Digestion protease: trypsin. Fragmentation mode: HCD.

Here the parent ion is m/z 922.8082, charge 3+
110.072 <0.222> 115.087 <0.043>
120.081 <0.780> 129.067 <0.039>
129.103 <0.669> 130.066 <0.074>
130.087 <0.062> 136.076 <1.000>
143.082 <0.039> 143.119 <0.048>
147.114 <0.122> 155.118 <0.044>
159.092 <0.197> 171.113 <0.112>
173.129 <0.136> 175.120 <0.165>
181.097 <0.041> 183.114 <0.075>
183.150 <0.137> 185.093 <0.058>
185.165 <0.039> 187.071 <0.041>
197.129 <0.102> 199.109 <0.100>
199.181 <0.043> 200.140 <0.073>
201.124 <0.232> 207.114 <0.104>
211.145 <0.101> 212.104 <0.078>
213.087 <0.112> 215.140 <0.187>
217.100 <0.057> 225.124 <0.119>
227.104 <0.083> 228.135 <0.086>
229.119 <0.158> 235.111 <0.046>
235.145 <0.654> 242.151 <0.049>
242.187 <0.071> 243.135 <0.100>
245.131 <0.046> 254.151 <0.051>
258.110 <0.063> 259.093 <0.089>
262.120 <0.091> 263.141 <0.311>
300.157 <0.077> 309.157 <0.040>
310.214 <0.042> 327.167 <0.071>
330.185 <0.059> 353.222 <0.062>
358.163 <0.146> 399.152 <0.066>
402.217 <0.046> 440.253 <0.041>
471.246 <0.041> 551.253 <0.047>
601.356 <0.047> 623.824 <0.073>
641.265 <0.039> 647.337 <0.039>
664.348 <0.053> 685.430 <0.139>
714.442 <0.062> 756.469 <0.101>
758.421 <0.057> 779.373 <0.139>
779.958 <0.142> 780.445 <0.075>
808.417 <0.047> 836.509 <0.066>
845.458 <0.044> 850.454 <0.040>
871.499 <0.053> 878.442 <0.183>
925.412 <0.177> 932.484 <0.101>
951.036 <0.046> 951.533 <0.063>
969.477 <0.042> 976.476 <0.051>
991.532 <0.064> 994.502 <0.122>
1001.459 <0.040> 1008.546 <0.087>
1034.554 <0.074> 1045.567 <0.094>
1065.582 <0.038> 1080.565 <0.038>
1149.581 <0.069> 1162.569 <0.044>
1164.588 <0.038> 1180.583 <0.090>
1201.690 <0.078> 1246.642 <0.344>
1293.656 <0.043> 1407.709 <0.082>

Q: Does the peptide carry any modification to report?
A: No, there is none to report.

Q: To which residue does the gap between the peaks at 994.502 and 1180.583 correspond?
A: A residue mass of 186.079, that of tryptophan (W), matches the observed gap of 186.081.

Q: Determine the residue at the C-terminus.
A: Lysine, symbol K.

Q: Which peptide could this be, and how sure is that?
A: EGAATAVSHGLWLNIPDYDAPTQLVK
Match probability: 99%

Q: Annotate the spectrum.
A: {"147.114": "y1", "685.430": "y6", "756.469": "y7", "871.499": "y8", "1034.554": "y9", "1149.581": "y10", "1246.642": "y11", "623.824": "y11²⁺", "187.071": "b2", "258.110": "b3", "994.502": "b11", "1180.583": "b12", "1293.656": "b13", "647.337": "b13²⁺", "1407.709": "b14", "129.103": "y1-H2O", "130.087": "y1-NH3", "976.476": "b11-H2O", "1162.569": "b12-H2O", "309.157": "int. PTQ-H2O", "327.167": "int. PTQ", "440.253": "int. PTQL", "110.072": "imm(H)", "136.076": "imm(Y)", "159.092": "imm(W)"}

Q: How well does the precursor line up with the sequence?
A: Expected m/z 922.8081; deviation +0.1 ppm.

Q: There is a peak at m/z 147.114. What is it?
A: The identity of the m/z 147.114 peak is y1: the last residue (K), charge 1+.